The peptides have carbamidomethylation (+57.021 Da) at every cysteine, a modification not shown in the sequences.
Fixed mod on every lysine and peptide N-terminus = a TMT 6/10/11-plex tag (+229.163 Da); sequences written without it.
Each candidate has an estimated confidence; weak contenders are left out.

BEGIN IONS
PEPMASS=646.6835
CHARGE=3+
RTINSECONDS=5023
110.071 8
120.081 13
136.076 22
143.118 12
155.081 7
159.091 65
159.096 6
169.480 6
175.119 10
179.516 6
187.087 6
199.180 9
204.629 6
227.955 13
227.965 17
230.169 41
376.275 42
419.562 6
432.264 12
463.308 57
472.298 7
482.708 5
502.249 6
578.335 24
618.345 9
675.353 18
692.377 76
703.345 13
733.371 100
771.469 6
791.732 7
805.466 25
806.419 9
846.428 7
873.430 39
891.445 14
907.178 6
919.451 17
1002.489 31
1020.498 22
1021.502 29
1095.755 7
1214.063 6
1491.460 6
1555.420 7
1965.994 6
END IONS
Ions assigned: 376.275 = y1 +K, 463.308 = y2 +S, 578.335 = y3 +D, 692.377 = y4 +N, 805.466 = y5 +I, 432.264 = b2 +TT, 618.345 = b3 +W, 733.371 = b4 +D, 919.451 = b5 +W, 1020.498 = b6 +T, 675.353 = y4-NH3, 1002.489 = b6-H2O, 159.091 = Imm-W, 230.169 = tag ion
Potential peptides:
#1 TTWDWTLINDSK - high
Elemental formula: C83[13C]8H138N18[15N]2O26; Monoisotopic mass: 1937.0300 Da; Bond coverage: 10 of 11; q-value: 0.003; Protein: Heat shock protein 83 (Gp93, Q9VAY2); Location: 329-340; Measured neutral mass: 1937.029 Da; Order not fixed by the main ion series: T1-T2

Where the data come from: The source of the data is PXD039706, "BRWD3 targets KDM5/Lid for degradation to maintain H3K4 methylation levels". The biological source of the sample is Drosophila melanogaster. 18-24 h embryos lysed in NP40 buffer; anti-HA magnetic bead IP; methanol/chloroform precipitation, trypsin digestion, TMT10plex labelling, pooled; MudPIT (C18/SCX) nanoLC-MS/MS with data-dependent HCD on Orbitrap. The sample: material: embryos; time: 18-24 h after egg laying; extract: anti-HA immunoprecipitation; mixed conditions: BRWD3-HA IP and Oregon-R control IP, 3 replicates each. For digestion, trypsin was used. Spectra from Orbitrap Fusion, fragmentation method HCD.